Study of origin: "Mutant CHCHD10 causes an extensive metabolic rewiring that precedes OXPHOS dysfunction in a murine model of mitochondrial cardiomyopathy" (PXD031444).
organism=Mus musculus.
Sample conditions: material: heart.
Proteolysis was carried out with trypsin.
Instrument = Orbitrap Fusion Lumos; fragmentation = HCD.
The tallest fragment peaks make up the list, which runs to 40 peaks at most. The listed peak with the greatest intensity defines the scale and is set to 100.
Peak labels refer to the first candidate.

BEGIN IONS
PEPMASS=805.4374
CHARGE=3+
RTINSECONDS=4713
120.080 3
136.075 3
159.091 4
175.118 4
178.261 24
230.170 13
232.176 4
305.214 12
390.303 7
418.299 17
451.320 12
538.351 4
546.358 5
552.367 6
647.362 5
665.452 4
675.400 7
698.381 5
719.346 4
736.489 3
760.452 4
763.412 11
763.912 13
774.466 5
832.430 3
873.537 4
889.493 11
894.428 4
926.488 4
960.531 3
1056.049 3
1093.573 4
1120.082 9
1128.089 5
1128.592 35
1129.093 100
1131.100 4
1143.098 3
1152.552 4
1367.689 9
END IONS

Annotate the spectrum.
451.320 → y1 +K[+304.2071]
538.351 → y2 +S
698.381 → y3 +C[+57.0215]
926.488 → y5 +DI
763.412 → y10^2
418.299 → b1 +[+304.2071]-I
546.358 → b2 +Q
675.400 → b3 +E
774.466 → b4 +V
889.493 → b5 +D
960.531 → b6 +A
390.303 → a1
305.214 → intact tag
763.912 → y10^2 isotope

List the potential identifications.
[+304.2071]-IQEVDAQMLRDIC[+57.0215]SK[+304.2071] - confident

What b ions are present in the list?
b1, b2, b3, b4, b5 and b6.

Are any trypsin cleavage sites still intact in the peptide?
1, after R10.

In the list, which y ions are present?
y1, y2, y3, y5 and y10.

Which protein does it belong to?
Cytochrome b-c1 complex subunit 1, mitochondrial (Uqcrc1, Q9CZ13), residues 433 to 447.